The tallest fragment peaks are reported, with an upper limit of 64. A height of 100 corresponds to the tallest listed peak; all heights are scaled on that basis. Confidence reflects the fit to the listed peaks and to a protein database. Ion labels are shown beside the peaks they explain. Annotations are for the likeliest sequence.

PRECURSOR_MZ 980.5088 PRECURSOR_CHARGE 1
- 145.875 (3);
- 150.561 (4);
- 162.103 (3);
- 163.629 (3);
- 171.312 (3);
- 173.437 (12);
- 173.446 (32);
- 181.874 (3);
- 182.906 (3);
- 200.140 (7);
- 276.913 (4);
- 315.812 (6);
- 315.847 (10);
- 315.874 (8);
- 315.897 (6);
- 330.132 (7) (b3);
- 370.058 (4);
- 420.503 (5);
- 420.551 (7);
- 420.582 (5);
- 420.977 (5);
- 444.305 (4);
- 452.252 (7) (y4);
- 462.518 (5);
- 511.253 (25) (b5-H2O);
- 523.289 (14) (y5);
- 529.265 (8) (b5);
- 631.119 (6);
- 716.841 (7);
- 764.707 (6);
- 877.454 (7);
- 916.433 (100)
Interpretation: EEAKAKGTF, fairly high
Cleavages seen: 3 of 8 | Organism: Homo sapiens | Measured neutral mass: 979.502 Da | Order not shown by the fragments: E1-A3, K6-F9

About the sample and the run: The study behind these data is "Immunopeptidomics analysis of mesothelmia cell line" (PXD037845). The sample was sourced from Homo sapiens. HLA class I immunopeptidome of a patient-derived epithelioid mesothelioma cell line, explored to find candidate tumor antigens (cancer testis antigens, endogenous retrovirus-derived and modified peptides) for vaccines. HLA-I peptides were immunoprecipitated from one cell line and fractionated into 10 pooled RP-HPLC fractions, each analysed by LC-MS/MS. Enzyme: none (no digestion step). The mass spectrometer was Orbitrap Fusion.